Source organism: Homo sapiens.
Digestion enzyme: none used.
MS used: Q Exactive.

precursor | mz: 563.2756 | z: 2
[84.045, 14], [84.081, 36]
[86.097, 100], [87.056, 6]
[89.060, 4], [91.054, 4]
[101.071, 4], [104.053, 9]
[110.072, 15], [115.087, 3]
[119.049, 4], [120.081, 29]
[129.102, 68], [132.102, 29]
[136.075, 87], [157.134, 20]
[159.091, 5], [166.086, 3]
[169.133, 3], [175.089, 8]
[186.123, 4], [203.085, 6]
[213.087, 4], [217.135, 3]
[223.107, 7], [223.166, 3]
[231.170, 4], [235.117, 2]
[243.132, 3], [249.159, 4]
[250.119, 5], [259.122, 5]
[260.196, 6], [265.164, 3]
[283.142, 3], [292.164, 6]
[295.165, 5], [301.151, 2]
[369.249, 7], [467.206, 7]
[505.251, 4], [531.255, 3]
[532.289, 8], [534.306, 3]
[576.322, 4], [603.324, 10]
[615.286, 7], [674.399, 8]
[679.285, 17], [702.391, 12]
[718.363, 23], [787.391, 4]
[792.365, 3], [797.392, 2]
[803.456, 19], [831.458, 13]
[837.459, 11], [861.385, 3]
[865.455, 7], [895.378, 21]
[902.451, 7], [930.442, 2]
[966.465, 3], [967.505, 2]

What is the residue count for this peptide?
It has 9 residues.

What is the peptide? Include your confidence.
* RYM(ox)PDICVI | high

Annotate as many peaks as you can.
86.097 imm L/I
104.053 imm M
132.102 y(1)
136.075 imm Y
231.170 y(2)
467.206 b(3)
615.286 b(5)-CH4SO
679.285 b(5)
792.365 b(6)
895.378 b(7)
930.442 b(8)-CH4SO

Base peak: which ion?
m/z 86.097 corresponds to imm L/I, i.e. the immonium ion of leucine or isoleucine.

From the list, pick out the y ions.
y1 and y2.

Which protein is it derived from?
Ubiquitin carboxyl-terminal hydrolase 9X (USP9X, Q93008), residues 1231 to 1239 (not unique: other genes encoding it, 1).

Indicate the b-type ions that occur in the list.
b3, b5, b6 and b7.